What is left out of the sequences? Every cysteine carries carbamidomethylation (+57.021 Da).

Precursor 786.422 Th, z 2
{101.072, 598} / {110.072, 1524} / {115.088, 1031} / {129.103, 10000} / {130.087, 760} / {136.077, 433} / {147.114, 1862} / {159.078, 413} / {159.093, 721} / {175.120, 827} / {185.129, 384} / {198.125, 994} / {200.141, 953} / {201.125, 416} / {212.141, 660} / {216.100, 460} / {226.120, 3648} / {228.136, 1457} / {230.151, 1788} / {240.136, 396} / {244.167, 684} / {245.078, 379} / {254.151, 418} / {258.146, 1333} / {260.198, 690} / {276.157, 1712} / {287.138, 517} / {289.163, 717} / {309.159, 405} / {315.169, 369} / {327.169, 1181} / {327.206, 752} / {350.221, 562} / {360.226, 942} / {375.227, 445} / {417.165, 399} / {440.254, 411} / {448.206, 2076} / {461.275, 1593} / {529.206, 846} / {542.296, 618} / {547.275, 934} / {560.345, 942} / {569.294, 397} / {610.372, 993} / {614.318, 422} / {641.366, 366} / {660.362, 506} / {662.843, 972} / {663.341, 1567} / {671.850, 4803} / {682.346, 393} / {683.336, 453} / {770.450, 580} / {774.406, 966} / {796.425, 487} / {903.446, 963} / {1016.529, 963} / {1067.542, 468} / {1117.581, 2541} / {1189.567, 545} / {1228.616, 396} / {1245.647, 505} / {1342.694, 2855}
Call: TKPQTLENLVGDEK (almost certain, 99%)
Modified residues: none | Chemical formula: C67H114N18O25 | Theoretical neutral mass: 1570.8203 Da | Intensity explained: 71% | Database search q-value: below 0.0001 | Taxon: Candida albicans
Peak identities:
y1: 147.114
y2: 276.157
y4: 448.206
y5: 547.275
y6: 660.362
y7: 774.406
y8: 903.446
y9: 1016.529
y10: 1117.581
y11: 1245.647
y12: 1342.694
y12^2: 671.850
b2: 230.151
b3: 327.206
y1-H2O: 129.103
y1-NH3: 130.087
y2-H2O: 258.146
y11-NH3: 1228.616
y11-H2O^2: 614.318
y12-H2O^2: 662.843
y12-NH3^2: 663.341
b2-H2O: 212.141
internal PQ-CO: 198.125
internal NL-CO: 200.141
internal PQ: 226.120
internal NL: 228.136
internal DE: 245.078
internal PQT-H2O: 309.159
internal PQT: 327.169
internal PQTL: 440.254
internal PQTLE: 569.294
internal PQTLEN: 683.336
immonium Q: 101.072

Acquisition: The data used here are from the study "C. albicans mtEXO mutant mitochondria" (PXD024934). Origin (species): Candida albicans. Sample details: material: isolated mitochondria; extract: FASP trypsin digest. enzyme=trypsin. Mass spectrometer LTQ Orbitrap Elite, fragmentation HCD.